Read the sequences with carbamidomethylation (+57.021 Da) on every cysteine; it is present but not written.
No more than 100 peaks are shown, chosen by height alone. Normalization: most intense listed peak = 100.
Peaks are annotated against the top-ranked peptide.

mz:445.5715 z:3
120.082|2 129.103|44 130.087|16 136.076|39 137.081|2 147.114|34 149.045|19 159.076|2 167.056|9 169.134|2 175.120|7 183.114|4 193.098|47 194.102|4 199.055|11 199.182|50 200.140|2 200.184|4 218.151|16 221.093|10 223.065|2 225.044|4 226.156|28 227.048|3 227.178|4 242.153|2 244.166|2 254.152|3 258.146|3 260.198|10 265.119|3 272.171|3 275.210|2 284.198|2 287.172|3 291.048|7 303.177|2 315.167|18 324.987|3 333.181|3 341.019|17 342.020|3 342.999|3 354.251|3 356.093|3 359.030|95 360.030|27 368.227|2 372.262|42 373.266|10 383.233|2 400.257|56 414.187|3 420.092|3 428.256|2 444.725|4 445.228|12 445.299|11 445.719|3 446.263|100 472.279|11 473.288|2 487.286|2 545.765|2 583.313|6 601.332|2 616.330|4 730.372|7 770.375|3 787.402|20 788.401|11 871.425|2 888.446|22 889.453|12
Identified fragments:
147.114 → y1
275.210 → y2
372.262 → y3
487.286 → y4
616.330 → y5
730.372 → y6
787.402 → y7
888.446 → y8
227.178 → b2
284.198 → b3
129.103 → y1-H2O
130.087 → y1-NH3
354.251 → y3-H2O
770.375 → y7-NH3
871.425 → y8-NH3
545.765 → y10-H2O++
199.182 → a2
136.076 → immonium Y
137.081 → immonium Y M+1
200.184 → a2 M+1
373.266 → y3 M+1
788.401 → y7 M+1
889.453 → y8 M+1
Sequences that fit:
  LIGYTGNEDPKK, 0.99
Mods: none
Calculated mass: 1333.6878 Da
Error: +3.7 ppm
Intensity explained: 36%
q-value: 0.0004
Measured neutral mass: 1333.693 Da
Stretches of unproven order: none

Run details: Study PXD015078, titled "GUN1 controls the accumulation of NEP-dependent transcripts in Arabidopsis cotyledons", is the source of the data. Taxon: Arabidopsis thaliana. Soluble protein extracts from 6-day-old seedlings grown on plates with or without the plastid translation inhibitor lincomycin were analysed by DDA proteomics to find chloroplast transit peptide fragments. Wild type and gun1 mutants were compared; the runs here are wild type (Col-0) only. Recorded for this sample: strain: Col-0; genotype: wild type; material: seedlings (cotyledons); treatment: none (no lincomycin); time: 6 days after sowing; extract: soluble protein fraction. The peptides come from proteins digested with trypsin. Tandem mass spectra were obtained on Q Exactive.